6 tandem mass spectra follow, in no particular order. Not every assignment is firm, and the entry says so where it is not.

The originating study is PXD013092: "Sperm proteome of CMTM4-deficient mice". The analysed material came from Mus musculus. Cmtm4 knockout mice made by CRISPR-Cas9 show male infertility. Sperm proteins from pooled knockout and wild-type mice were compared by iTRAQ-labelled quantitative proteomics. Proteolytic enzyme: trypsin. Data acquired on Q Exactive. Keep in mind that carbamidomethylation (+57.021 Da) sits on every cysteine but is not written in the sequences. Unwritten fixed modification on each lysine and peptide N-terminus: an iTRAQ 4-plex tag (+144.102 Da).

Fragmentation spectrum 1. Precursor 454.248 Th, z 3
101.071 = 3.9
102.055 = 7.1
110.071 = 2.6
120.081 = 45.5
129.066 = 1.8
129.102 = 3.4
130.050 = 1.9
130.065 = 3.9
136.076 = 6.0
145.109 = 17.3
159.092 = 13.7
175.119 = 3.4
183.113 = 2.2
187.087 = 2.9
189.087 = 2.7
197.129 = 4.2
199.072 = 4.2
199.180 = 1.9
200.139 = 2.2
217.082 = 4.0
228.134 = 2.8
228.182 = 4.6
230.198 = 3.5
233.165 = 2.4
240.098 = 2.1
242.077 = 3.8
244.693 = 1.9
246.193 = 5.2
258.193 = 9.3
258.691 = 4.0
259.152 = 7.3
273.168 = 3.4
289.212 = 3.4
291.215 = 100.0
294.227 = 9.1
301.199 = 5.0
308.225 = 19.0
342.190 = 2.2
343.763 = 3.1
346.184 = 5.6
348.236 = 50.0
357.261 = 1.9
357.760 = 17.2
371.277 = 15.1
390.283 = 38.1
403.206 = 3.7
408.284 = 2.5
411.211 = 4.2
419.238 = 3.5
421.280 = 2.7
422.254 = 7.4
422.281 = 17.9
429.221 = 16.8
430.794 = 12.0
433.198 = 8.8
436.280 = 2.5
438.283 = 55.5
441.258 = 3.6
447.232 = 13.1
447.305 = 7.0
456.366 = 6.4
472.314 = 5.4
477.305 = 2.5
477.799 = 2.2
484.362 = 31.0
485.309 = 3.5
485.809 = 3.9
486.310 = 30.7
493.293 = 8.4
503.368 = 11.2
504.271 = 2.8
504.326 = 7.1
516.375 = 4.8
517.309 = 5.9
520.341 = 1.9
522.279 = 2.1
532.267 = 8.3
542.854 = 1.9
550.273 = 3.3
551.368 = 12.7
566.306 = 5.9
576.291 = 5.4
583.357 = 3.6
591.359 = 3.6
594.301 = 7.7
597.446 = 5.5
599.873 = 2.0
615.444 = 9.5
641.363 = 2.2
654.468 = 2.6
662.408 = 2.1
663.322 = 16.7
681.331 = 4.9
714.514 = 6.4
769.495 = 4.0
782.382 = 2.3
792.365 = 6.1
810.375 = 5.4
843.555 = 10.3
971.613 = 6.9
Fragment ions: 291.215 y1 +K; 438.283 y2 +F; 551.368 y3 +L; 259.152 b1 +N; 346.184 b2 +S; 447.232 b3 +T; 594.301 b4 +F; 681.331 b5 +S; 810.375 b6 +E; 429.221 b3-H2O; 576.291 b4-H2O; 663.322 b5-H2O; 792.365 b6-H2O; 419.238 a3; 566.306 a4; 782.382 a6; 102.055 Imm-E; 120.081 Imm-F; 145.109 cleaved tag
Putative peptide: NSTFSELFK
Estimated confidence: near certain, 99%
Runners-up: none
Modified residues: only the fixed ones
Backbone bonds with an ion: 8 of 8
Measured neutral mass: 1359.722 Da

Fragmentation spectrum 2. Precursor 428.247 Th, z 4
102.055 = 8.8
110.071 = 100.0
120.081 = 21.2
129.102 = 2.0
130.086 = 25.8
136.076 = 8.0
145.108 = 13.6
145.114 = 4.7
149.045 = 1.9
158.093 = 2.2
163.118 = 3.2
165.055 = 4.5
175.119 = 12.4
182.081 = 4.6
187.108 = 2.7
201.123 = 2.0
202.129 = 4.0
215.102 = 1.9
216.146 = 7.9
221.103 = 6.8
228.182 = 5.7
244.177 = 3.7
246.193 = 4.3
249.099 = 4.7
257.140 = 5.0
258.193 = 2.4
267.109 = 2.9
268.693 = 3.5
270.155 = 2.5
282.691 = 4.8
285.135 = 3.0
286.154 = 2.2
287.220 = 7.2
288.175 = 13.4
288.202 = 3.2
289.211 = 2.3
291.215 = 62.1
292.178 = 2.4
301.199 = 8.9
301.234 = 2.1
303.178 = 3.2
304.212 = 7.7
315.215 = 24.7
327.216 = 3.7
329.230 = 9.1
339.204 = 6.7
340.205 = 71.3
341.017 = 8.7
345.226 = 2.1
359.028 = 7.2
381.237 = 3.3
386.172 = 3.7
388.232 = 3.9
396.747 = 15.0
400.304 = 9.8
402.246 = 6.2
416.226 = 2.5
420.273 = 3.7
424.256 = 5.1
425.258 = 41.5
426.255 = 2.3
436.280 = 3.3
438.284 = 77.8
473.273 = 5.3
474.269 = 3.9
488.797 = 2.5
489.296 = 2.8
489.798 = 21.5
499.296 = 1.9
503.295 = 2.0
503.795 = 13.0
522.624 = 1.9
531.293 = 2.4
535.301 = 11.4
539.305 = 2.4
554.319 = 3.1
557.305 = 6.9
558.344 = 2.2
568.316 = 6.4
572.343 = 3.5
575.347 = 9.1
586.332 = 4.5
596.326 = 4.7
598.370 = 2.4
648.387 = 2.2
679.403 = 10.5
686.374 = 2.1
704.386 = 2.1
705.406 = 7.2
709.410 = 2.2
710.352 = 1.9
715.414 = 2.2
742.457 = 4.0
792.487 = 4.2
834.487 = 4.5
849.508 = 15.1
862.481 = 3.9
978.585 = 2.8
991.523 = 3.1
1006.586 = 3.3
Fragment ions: 175.119 y1 +R; 575.347 y5; 288.175 y5++; 704.386 y6 +E; 345.226 b2 +SI; 572.343 b4 +QV; 1006.586 b8; 503.795 b8++; 568.316 b9++ +E; 158.093 y1-NH3; 686.374 y6-H2O; 327.216 b2-H2O; 978.585 a8; 102.055 Imm-E; 110.071 Imm-H; 145.108 cleaved tag
Putative peptide: SIQVLPSHELVSTR
Estimated confidence: toss-up, 45%
Runners-up: none
Measured neutral mass: 1708.959 Da

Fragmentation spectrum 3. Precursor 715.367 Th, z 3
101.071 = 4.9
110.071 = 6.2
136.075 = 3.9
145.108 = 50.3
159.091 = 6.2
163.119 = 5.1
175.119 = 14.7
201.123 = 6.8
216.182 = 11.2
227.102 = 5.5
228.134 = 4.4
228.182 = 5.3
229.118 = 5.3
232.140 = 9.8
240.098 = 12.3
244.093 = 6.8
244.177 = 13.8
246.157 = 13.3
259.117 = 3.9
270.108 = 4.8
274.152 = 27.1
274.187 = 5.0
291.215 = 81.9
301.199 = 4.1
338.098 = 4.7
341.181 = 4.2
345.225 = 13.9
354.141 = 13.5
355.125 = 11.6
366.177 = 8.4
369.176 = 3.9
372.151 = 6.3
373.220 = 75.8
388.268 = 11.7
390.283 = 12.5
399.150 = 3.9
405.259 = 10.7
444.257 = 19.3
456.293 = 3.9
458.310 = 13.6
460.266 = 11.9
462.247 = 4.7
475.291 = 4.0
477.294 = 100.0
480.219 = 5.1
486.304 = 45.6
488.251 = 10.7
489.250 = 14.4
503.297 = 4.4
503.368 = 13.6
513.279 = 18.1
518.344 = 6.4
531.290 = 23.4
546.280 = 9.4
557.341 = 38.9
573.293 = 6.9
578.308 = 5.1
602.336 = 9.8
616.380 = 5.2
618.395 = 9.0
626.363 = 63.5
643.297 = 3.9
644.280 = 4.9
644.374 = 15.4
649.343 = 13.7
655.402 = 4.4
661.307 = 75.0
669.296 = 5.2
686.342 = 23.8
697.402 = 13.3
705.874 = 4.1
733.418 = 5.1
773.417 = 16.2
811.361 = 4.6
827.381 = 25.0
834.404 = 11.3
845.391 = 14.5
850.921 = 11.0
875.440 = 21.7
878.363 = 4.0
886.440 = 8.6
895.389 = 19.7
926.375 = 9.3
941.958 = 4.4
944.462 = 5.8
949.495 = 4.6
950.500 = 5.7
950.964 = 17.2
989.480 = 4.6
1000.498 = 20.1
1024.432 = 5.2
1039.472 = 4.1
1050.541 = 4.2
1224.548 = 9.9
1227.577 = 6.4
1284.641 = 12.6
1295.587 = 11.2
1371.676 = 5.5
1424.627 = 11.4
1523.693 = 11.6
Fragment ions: 291.215 y1 +K; 477.294 y2 +W; 649.343 y4 +GD; 875.440 y6 +PE; 989.480 y7 +N; 573.293 y8++ +R; 1371.676 y10 +PE; 686.342 y10++; 850.921 y13++ +SIE; 886.440 y14++ +A; 950.964 y15++ +E; 244.177 b1 +V; 373.220 b2 +E; 444.257 b3 +A; 531.290 b4 +S; 644.374 b5 +I; 773.417 b6 +E; 578.308 b9++ +PER; 834.404 b14++; 274.187 y1-NH3; 460.266 y2-NH3; 941.958 y15-H2O++; 513.279 b4-H2O; 626.363 b5-H2O; 216.182 a1; 345.225 a2; 503.297 a4; 616.380 a5; 201.123 SI internal; 227.102 EP internal; 399.150 PEGD internal; 159.091 Imm-W; 145.108 cleaved tag
Putative peptide: VEASIEPERNPEGDWK
Estimated confidence: near certain, 99%
Runners-up: none
Modified residues: only the fixed ones
Backbone bonds with an ion: 12 of 15
Organism: Mus musculus
Measured neutral mass: 2143.079 Da

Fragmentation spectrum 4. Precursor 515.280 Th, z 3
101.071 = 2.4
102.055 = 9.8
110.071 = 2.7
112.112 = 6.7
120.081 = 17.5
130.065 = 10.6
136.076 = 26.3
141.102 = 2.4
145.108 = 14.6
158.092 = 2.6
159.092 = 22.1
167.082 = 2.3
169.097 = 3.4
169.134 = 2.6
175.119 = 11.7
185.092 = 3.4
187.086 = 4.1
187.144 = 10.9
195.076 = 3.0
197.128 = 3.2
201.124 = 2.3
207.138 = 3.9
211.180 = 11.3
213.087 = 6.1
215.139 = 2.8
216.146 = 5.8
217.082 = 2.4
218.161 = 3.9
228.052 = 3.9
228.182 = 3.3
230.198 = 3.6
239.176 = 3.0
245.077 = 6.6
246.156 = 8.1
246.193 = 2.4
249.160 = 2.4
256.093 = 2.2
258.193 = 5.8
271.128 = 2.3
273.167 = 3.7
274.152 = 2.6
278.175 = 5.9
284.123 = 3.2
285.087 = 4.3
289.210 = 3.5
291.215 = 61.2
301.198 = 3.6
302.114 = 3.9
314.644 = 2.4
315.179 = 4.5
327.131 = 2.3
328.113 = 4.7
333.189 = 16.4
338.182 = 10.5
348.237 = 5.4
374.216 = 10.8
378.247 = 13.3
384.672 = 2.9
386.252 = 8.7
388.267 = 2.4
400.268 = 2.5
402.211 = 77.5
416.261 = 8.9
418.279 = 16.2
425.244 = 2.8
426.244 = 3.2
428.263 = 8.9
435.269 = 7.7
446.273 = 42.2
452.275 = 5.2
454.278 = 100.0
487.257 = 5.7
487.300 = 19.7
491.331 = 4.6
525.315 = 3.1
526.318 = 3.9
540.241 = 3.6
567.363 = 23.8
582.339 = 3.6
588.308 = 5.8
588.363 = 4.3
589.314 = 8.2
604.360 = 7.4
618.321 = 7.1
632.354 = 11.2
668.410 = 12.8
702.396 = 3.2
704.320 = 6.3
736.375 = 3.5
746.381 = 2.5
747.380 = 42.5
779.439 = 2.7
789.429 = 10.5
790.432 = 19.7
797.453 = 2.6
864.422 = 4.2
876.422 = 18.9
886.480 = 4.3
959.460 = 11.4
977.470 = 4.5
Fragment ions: 291.215 y1 +K; 454.278 y2 +Y; 567.363 y3 +L; 668.410 y4 +T; 797.453 y5 +E; 246.156 b1 +T; 333.189 b2 +S; 446.273 b3 +I; 632.354 b4 +W; 747.380 b5 +D; 876.422 b6 +E; 977.470 b7 +T; 779.439 y5-H2O; 315.179 b2-H2O; 428.263 b3-H2O; 959.460 b7-H2O; 218.161 a1; 418.279 a3; 604.360 a4; 187.144 TL-CO internal; 197.128 TL-H2O internal; 201.124 SI internal; 215.139 TL internal; 217.082 DE-CO internal; 245.077 DE internal; 302.114 WD internal; 102.055 Imm-E; 136.076 Imm-Y; 159.092 Imm-W; 145.108 cleaved tag
Putative peptide: TSIWDETLYK
Estimated confidence: near certain, 99%
Runners-up: none
Modified residues: only the fixed ones
Backbone bonds with an ion: 9 of 9
Measured neutral mass: 1542.818 Da

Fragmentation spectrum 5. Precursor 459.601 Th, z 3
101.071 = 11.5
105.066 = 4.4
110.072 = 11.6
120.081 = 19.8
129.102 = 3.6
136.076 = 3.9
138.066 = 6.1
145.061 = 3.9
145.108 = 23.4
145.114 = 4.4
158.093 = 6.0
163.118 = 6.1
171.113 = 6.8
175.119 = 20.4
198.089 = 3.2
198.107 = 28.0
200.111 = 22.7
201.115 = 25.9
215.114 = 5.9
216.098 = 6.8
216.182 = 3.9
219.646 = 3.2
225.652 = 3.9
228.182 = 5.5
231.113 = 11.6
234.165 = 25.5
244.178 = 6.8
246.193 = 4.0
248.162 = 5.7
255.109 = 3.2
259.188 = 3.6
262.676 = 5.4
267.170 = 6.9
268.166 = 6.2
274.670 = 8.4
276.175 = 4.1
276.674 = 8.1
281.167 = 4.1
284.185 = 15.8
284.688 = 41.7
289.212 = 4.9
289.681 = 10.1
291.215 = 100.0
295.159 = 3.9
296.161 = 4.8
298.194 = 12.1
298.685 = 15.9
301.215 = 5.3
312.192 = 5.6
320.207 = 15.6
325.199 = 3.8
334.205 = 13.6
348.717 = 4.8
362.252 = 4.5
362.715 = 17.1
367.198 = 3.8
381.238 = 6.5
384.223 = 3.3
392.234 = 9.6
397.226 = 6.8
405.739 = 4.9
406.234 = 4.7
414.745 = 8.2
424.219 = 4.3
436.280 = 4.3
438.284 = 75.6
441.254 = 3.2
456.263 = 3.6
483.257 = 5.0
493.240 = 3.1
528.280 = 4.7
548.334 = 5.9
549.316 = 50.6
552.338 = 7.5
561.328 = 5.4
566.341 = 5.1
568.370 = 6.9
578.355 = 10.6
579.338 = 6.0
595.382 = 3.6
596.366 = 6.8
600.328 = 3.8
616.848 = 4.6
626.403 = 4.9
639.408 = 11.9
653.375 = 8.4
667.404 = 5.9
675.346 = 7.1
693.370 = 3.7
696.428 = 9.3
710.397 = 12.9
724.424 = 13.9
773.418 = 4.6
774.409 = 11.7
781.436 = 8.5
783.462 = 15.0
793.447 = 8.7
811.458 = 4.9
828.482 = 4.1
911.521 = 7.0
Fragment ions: 291.215 y1 +K; 438.284 y2 +F; 219.646 y2++; 566.341 y3 +Q; 653.375 y4 +S; 710.397 y5 +G; 781.436 y6 +A; 301.215 b1 +R; 248.162 b3++ +PP; 596.366 b4 +T; 298.685 b4++; 667.404 b5 +A; 334.205 b5++; 724.424 b6 +G; 362.715 b6++; 811.458 b7 +S; 406.234 b7++; 548.334 y3-H2O; 549.316 y3-NH3; 693.370 y5-NH3; 381.238 b2-NH3; 578.355 b4-H2O; 579.338 b4-NH3; 289.681 b4-H2O++; 325.199 b5-H2O++; 793.447 b7-H2O; 397.226 b7-H2O++; 568.370 a4; 639.408 a5; 696.428 a6; 783.462 a7; 145.061 GS internal; 198.089 SQ-H2O internal; 216.098 SQ internal; 296.161 PPT internal; 367.198 PPTA internal; 424.219 PPTAG internal; 101.071 Imm-Q; 120.081 Imm-F; 145.108 cleaved tag
Putative peptide: RPPTAGSQFK
Estimated confidence: near certain, 99%
Runners-up: none
Modified residues: only the fixed ones
Backbone bonds with an ion: 8 of 9
Organism: Mus musculus
Measured neutral mass: 1375.781 Da

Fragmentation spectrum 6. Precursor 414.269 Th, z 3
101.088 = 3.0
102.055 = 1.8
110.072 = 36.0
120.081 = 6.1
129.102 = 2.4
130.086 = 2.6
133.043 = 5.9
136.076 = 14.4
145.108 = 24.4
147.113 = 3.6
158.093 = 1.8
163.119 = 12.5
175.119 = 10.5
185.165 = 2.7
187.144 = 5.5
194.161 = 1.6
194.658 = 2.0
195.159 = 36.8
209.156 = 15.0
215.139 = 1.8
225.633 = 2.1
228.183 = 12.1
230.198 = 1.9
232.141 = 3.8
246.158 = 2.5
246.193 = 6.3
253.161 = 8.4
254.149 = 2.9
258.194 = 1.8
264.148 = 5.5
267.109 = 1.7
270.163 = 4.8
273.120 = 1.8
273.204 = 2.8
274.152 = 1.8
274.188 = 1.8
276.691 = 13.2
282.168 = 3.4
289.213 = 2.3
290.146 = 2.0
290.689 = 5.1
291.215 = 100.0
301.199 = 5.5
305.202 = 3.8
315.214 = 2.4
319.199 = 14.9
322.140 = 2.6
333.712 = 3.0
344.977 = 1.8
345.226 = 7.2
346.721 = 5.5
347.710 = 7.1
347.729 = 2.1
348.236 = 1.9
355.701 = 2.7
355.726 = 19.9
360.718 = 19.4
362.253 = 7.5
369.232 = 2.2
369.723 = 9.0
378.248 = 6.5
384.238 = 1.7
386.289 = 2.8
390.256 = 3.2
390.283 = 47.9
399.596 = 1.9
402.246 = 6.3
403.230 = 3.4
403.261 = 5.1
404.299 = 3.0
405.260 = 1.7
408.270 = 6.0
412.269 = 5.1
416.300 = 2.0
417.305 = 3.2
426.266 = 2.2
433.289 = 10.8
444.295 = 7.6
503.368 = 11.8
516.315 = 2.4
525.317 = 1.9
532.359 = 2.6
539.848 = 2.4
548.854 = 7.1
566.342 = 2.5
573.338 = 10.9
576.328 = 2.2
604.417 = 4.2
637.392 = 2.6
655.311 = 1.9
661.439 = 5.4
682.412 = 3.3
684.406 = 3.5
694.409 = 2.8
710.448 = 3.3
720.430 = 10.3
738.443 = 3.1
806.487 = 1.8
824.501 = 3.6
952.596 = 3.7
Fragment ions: 291.215 y1 +K; 390.283 y2 +V; 503.368 y3 +L; 604.417 y4 +T; 661.439 y5 +G; 824.501 y6 +Y; 417.305 b1 +K; 209.156 b1++; 290.689 b2++ +Y; 637.392 b3 +G; 319.199 b3++; 738.443 b4 +T; 369.723 b4++; 426.266 b5++ +L; 273.204 y1-H2O; 274.188 y1-NH3; 806.487 y6-H2O; 720.430 b4-H2O; 360.718 b4-H2O++; 710.448 a4; 408.270 parent-H2O+++; 322.140 YGT internal; 136.076 Imm-Y; 145.108 cleaved tag
Putative peptide: KYGTLVK
Estimated confidence: near certain, 99%
Runners-up: none
Modified residues: only the fixed ones
Backbone bonds with an ion: 6 of 6
Organism: Mus musculus
Measured neutral mass: 1239.785 Da